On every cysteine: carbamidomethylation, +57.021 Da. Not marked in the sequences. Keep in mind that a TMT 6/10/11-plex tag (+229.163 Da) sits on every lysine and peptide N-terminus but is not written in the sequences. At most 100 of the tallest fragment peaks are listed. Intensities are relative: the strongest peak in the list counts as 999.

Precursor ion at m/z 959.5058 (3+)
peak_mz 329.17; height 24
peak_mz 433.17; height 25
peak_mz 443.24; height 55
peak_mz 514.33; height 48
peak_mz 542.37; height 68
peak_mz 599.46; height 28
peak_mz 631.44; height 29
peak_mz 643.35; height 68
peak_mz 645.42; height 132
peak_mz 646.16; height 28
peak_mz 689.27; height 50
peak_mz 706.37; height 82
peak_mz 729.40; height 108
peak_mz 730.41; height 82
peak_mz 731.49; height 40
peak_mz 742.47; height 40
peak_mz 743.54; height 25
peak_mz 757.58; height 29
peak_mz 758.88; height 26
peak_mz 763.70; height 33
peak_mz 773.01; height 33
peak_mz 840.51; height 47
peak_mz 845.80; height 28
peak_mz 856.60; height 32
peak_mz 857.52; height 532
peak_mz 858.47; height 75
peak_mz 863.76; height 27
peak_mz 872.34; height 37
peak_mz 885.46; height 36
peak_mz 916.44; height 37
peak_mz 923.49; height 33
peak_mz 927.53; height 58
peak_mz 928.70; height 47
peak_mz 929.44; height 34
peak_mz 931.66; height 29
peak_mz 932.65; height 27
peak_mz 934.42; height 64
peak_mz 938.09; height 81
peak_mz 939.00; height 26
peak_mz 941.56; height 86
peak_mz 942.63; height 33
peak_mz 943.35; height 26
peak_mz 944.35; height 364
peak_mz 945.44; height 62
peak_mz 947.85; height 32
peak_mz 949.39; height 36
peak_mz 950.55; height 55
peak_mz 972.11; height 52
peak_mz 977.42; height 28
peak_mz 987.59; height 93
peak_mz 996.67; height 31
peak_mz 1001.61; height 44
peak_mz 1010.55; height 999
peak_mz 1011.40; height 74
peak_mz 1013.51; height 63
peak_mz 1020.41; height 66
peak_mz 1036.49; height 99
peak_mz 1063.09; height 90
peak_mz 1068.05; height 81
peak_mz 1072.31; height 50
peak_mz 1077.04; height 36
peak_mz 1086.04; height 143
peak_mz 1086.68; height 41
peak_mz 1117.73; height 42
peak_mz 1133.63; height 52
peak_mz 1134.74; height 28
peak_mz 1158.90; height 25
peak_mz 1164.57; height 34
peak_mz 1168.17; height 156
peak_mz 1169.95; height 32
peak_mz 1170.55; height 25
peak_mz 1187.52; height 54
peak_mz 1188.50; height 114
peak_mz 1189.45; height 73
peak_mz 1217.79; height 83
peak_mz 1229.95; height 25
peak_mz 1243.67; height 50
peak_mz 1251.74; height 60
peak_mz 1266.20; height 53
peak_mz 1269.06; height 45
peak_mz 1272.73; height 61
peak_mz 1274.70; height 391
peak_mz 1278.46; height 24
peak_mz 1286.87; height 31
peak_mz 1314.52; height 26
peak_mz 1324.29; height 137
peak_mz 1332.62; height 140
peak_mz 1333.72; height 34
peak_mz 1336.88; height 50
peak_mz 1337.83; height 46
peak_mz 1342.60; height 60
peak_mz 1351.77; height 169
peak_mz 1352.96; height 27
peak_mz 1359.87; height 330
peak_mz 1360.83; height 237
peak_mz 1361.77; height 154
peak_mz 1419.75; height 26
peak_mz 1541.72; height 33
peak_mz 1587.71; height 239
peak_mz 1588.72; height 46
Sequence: VNVTVDYIRPASPATET(+27.99)VPAFSER, fairly confident
Molecular formula: C125[13C]4H203N32[15N]O41; Error: +1.3 ppm; Cleavages seen: 16 of 23; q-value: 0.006; From protein: Staphylococcal nuclease domain-containing protein 1 (SND1, Q7KZF4); Residues: 415-438; Organism: Homo sapiens; Observed mass: 2875.496 Da; Order not shown by the fragments: Y7-I8, P10-A11, P13-A14, T15-E16, P19-F21, S22-E23
Marked peaks: b1 at 329.17; b2 at 443.24; a3 at 514.33; b3 at 542.37; b4 at 643.35; b9++ at 645.42; y6-NH3 at 689.27; y6 at 706.37; b11++ at 729.40; b5 at 742.47; b5 13C at 743.54; b6 at 857.52; b6 13C at 858.47; y8-H2O at 916.44; y8 at 934.42; b16++ at 972.11; y18++ at 1010.55; b17++ at 1036.49; y19++ at 1068.05; b18++ at 1086.04; y20++ at 1117.73; b8 at 1133.63; y10 at 1164.57; y21++ at 1168.17; y22++ at 1217.79; b21++ at 1243.67; b9-NH3 at 1272.73; y23++ at 1274.70; y12 at 1332.62; y12 13C at 1333.72; b23++ at 1351.77; y13 at 1419.75; y15 at 1587.71; y15 13C at 1588.72

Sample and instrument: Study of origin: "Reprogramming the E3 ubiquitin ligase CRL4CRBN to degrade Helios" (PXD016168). The sample material stems from Homo sapiens. Sample details: run type: fraction series; strain: Jurkat; material: cells; health: T-cell acute lymphoblastic leukemia cell line; time: 4 hours; tmt channels: vehicle (DMSO) x3, ALV1 1 µM, ALV2 1 µM; fraction: 5. Cleaved with trypsin. Setup: Orbitrap Fusion Lumos, CID. Low-resolution MS/MS; allow 0.5 m/z on fragment masses.